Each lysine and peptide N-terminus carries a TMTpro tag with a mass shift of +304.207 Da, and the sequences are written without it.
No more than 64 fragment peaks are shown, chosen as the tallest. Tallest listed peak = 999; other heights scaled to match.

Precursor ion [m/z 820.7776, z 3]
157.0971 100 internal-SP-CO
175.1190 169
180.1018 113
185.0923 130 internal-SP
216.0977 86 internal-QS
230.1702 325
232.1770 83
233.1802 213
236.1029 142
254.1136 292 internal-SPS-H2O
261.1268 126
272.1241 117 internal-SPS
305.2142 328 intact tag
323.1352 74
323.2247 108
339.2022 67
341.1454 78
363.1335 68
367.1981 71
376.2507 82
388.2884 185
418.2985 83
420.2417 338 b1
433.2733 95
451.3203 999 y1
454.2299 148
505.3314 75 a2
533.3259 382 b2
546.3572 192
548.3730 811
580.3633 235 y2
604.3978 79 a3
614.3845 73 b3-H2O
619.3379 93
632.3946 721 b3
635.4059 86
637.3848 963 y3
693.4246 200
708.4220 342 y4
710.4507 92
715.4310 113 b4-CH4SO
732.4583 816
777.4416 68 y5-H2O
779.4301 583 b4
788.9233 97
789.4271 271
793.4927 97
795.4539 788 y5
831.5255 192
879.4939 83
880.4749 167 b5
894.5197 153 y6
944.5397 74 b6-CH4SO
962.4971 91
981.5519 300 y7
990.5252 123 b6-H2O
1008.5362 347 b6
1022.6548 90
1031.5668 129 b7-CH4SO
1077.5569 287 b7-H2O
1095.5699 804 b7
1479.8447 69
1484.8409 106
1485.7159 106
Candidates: {"DIVM[Oxidation]TQSPSSLSVSAGEK": "99%"}
PTMs: oxidation on M4; Chemical formula: C92[13C]14H180N22[15N]4O37S; Calculated monoisotopic mass: 2459.3075 Da; Intensity explained: 62%; Bonds covered: 14 of 17; Protein match: Immunoglobulin kappa variable 8-28 (Igkv8-28, A0A0G2JE47); Protein positions: 21-38; Organism: Mus musculus; Neutral mass: 2459.311 Da; Order not shown by the fragments: P8-L11

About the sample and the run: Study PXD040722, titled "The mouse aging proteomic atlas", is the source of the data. The sample was sourced from Mus musculus. Conditions of this sample: strain: C57BL/6J; genotype: wild type; mixed in run: ages 6, 15, 24 and 30 months. The proteins had been digested by trypsin. The measurements were made on Orbitrap Fusion Lumos.